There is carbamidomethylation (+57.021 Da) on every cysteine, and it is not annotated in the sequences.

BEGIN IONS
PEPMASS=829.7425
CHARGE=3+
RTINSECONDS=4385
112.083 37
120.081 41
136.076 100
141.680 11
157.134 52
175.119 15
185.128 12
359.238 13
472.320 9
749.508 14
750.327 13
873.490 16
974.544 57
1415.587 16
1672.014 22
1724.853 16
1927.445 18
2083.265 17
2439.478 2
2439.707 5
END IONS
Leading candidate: ALAETEDYESQLYTCLQLALR
Reliability: strong, 90%
Chemical formula: C108H171N27O38S
Error: +2.3 ppm
Source protein: Band 7 domain-containing protein (TPE_1051, S5ZLU0)
Order not shown by the fragments: A1-L2, A3-Y13, C15-Q17, A19-L20
Peak labels:
y(1): 175.119
y(3): 359.238
y(4): 472.320
y(7): 873.490
y(8): 974.544
b(2): 185.128
a(2): 157.134
immonium Y: 136.076

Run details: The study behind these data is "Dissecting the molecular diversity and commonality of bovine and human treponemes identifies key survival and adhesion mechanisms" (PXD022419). The sample: organism: Treponema pedis; material: cell pellet. The proteins were cleaved with trypsin. Source instrument: Q Exactive.